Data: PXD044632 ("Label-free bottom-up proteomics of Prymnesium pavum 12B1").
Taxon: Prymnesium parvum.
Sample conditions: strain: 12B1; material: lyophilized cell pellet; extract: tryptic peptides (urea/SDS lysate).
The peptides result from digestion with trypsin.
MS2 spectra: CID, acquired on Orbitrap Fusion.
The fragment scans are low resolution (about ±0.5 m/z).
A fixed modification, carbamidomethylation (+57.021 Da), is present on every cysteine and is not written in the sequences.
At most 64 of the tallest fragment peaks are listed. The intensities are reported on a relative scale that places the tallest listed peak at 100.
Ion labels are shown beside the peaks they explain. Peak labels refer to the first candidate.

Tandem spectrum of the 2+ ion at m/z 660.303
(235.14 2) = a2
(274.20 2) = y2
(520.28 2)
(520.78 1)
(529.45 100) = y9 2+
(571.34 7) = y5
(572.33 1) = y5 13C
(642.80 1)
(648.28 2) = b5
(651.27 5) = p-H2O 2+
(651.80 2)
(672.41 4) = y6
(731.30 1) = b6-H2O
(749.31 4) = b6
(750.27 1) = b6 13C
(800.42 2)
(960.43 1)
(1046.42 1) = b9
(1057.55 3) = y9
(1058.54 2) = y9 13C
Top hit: DFPCQTPAEVR
Match probability: 0.99
Molecular formula: C56H86N16O19S
Cleavages seen: 4 of 10
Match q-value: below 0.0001
Protein's organism: Prymnesium parvum
Neutral mass: 1318.591 Da